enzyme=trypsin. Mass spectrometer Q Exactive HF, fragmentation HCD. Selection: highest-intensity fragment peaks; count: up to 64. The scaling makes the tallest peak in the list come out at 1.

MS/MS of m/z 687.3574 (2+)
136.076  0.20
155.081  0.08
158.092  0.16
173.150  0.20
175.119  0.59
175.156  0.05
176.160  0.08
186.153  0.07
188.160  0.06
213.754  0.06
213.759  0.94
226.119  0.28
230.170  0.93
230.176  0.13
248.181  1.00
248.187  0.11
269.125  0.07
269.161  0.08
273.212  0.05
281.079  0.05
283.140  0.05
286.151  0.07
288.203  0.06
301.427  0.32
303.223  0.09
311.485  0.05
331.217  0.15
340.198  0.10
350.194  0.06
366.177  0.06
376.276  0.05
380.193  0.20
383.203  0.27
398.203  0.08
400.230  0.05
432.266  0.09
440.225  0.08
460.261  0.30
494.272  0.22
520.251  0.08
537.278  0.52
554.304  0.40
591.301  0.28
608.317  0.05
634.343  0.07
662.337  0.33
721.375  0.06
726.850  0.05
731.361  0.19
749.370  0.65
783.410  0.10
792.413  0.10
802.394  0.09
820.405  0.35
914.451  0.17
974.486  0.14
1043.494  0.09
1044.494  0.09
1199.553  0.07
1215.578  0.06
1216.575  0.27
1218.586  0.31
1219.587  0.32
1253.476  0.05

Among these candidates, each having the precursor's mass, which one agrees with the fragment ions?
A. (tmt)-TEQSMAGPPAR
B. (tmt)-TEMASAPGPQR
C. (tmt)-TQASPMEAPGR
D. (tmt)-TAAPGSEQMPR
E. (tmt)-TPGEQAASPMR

(tmt)-TEMASAPGPQR, option B.

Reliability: 0.99
Peak identities: 155.081 = int PG, 158.092 = y1-NH3, 175.119 = y1, 226.119 = int PQ, 230.170 = whole tag, 283.140 = int GPQ, 286.151 = y2-NH3, 303.223 = a1, 331.217 = b1, 380.193 = int PGPQ, 383.203 = y3-NH3, 400.230 = y3, 432.266 = a2, 440.225 = y4-NH3, 460.261 = b2, 537.278 = y5-NH3, 554.304 = y5, 591.301 = b3, 608.317 = y6-NH3, 634.343 = a4, 662.337 = b4, 721.375 = a5, 731.361 = b5-H2O, 749.370 = b5, 783.410 = y8, 792.413 = a6, 802.394 = b6-H2O, 820.405 = b6, 914.451 = y9, 974.486 = b8, 1043.494 = y10, 1044.494 = y10+i